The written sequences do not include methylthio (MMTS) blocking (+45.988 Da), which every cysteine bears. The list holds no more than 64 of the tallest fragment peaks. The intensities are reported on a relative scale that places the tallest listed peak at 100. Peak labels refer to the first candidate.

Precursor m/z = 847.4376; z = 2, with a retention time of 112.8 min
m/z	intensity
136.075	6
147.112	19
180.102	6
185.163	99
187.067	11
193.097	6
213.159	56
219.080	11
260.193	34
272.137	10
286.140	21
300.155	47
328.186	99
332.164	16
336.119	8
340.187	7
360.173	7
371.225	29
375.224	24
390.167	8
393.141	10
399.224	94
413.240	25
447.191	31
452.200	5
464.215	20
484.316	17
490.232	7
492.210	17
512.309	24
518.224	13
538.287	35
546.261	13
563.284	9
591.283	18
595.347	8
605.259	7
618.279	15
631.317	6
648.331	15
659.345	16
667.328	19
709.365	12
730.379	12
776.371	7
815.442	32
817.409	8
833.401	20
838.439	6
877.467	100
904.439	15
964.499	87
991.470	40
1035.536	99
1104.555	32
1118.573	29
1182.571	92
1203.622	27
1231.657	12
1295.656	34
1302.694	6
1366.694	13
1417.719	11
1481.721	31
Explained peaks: 877.467 (y7) | 1035.536 (y9) | 185.163 (a2) | 328.186 (b3) | 399.224 (b4) | 1182.571 (y10) | 964.499 (y8) | 213.159 (b2) | 300.155 (internal-DAL) | 538.287 (y4) | 1295.656 (y11) | 815.442 (precursor-CH4SO++) | 447.191 (internal-DALM[Oxidation]) | 1481.721 (y13) | 1118.573 (y10-CH4SO) | 375.224 (y3) | 512.309 (b5) | 286.140 (internal-VDA) | 667.328 (y5) | 147.112 (y1) | 484.316 (a5) | 332.164 (internal-ALM[Oxidation]) | 659.345 (b6) | 648.331 (y11++) | 618.279 (internal-PLEYD) | 1366.694 (y12) | 1231.657 (y11-CH4SO) | 730.379 (b7) | 1417.719 (y13-CH4SO) | 219.080 (internal-M[Oxidation]A) | 817.409 (b8) | 595.347 (b6-CH4SO) | 340.187 (internal-PLE) | 838.439 (precursor-H2O++) | 136.075 (Y immonium)
Candidate: LVDALM[Oxidation]ASPLEYDLK
Chance of being right: 0.99
Elemental formula: C76H124N16O25S; Bonds covered: 11 of 14; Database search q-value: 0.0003; Taxon: Heligmosomoides polygyrus
Likely also present: GYDGVVISAGGGPLGCVK/2 at m/z 847.92, with 336.119 (b3) | 393.141 (b4) | 452.200 (y4) | 492.210 (b5) | 833.401 (y9) | 904.439 (y10) | 991.470 (y11) | 1104.555 (y12) | 1203.622 (y13) | 1302.694 (y14)

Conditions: The sample is from Heligmosomoides polygyrus bakeri. The sample: material: excretory-secretory products; time: L4 stage (6 days post infection). Digestion of the proteins employed trypsin. Spectra were acquired on LTQ Orbitrap Elite.